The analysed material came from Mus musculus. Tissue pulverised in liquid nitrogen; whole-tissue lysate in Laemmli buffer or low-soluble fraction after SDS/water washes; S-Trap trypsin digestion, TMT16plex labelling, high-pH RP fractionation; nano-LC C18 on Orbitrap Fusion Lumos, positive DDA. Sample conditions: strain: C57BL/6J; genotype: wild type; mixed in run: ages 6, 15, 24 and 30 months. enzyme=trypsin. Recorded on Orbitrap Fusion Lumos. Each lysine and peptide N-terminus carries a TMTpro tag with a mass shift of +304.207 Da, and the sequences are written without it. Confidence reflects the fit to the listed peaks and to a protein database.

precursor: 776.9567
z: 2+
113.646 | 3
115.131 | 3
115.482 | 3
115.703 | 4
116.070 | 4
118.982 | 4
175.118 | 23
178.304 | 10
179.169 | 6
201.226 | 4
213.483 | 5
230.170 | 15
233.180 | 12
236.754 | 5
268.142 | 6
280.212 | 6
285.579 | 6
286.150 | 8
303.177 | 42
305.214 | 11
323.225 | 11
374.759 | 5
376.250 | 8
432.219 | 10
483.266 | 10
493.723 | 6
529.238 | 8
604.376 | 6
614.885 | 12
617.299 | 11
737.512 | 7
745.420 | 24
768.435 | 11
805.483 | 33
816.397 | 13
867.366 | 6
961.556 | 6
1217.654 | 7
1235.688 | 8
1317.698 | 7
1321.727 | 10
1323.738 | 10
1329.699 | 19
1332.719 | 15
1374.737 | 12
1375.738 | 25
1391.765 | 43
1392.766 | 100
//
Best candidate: KAQANEQR (0.98)
PTMs: only the fixed ones; Molecular formula: C53[13C]14H115N17[15N]4O20; Monoisotopic mass: 1551.8978 Da; Error: +0.7 ppm; Cleavages seen: 5 of 7; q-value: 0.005; From protein: Huntingtin-interacting protein 1 (Hip1, Q8VD75); Protein positions: 460-467; Neutral mass: 1551.899 Da; Stretches of unproven order: A2-Q3, A4-N5
Assignments: y2 303.177 | y1 175.118 | y7 816.397 | intact tag 305.214 | y5 617.299 | prec-NH3(2+) 768.435 | y3 432.219 | y4-NH3 529.238 | y2-NH3 286.150 | b1 737.512